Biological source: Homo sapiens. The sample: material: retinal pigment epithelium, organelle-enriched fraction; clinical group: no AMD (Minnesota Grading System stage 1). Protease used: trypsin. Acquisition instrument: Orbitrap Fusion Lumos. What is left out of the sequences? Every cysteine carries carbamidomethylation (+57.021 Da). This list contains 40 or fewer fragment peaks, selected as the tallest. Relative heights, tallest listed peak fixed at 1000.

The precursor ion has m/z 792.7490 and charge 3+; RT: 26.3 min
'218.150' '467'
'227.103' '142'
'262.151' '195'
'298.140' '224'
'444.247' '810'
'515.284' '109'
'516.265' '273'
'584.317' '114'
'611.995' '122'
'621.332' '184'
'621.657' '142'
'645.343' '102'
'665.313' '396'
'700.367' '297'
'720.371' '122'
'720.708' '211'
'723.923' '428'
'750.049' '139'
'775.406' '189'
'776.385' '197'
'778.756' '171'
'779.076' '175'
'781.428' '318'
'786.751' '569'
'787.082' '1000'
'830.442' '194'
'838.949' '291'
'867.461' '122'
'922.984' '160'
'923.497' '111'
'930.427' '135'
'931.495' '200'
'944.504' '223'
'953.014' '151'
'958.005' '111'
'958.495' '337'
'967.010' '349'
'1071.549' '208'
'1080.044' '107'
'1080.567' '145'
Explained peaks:
218.150	y2
444.247	y4
515.284	y5
700.367	y7
930.427	y9
723.923	b12^2
781.428	b13^2
838.949	b14^2
867.461	b15^2
931.495	b16^2
967.010	b17^2
830.442	b14-NH3^2
922.984	b16-NH3^2
958.005	b17-H2O^2
958.495	b17-NH3^2
1071.549	b19-NH3^2
786.751	prec-H2O^3
787.082	prec-NH3^3
227.103	int PE
298.140	int APE
Best candidate: QRRPLRPQVVTDDDGQAPEAK
Confidence in the match: 90%
Other possibilities: none
Formula: C99H166N34O34; Intensity explained: 65%; Bond coverage: 7 of 20; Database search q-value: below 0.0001; Protein match: Adipocyte plasma membrane-associated protein (APMAP, Q9HDC9); Position in protein: 9-29; Taxon: Homo sapiens; Residues whose order the peaks leave open: Q1-D12, P18-E19, A20-K21